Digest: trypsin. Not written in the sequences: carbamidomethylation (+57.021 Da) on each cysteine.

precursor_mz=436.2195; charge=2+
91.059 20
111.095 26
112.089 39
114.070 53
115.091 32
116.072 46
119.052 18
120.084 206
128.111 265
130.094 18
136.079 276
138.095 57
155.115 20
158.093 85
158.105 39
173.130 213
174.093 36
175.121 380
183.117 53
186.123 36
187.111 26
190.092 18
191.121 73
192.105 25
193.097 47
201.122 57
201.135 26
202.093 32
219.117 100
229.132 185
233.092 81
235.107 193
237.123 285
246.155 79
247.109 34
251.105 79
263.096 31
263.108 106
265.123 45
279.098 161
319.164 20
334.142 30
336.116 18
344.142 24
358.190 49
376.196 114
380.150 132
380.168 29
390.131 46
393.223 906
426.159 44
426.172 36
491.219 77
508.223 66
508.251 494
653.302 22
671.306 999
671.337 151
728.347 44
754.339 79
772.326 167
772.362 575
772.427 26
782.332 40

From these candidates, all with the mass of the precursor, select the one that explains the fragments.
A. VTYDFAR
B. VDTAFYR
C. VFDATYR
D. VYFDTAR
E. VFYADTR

(A)
b and y ion matches: 7 for A, 2 for B, 2 for C, 3 for D and 2 for E.

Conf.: 0.99
Assignments:
y5 671.306
y3 393.223
y6 772.362
y4 508.251
y1 175.121
a2 173.130
y2-NH3 229.132
int YD 279.098
y3-NH3 376.196
y1-NH3 158.093
y2 246.155
y6-H2O 754.339
y4-NH3 491.219
b2 201.122
y5-H2O 653.302